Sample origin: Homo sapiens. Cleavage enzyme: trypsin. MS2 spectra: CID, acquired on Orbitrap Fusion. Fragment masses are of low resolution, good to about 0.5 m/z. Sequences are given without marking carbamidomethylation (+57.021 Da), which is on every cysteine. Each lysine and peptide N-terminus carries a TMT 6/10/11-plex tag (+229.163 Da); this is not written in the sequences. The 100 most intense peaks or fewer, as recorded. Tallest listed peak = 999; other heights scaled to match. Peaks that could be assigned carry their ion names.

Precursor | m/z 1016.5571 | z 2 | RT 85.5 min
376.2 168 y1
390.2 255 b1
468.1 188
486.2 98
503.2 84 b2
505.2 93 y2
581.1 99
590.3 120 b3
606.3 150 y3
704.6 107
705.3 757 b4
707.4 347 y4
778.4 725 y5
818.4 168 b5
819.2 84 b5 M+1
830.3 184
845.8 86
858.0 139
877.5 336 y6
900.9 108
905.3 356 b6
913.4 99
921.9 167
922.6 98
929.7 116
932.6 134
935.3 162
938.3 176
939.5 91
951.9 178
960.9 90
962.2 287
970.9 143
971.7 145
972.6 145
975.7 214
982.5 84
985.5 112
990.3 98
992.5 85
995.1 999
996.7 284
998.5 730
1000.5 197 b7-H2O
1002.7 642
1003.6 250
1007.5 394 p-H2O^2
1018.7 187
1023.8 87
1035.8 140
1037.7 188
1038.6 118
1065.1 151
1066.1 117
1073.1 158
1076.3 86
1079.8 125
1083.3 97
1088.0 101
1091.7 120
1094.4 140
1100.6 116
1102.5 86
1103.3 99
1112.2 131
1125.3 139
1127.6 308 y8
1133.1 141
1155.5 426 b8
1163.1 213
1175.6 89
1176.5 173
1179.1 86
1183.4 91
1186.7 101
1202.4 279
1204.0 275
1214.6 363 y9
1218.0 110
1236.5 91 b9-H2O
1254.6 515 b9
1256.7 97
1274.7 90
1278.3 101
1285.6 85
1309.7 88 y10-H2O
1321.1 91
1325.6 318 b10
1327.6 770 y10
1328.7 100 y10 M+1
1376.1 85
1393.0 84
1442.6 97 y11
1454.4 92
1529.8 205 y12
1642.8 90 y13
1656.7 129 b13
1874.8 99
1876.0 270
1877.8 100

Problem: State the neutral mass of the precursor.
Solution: 2031.100 Da, calculated as (m/z − 1.00728) × 2.

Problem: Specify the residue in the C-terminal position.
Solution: It is lysine (K).

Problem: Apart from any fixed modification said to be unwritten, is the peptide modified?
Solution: No reportable modification.

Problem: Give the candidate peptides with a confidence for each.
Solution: CISDLSLHVATTEK
Reliability: high, 99%

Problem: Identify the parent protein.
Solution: Integrin alpha-1 (ITGA1, P56199), residues 814 to 827.

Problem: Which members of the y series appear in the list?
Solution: y1, y2, y3, y4, y5, y6, y8, y9, y10, y11, y12 and y13.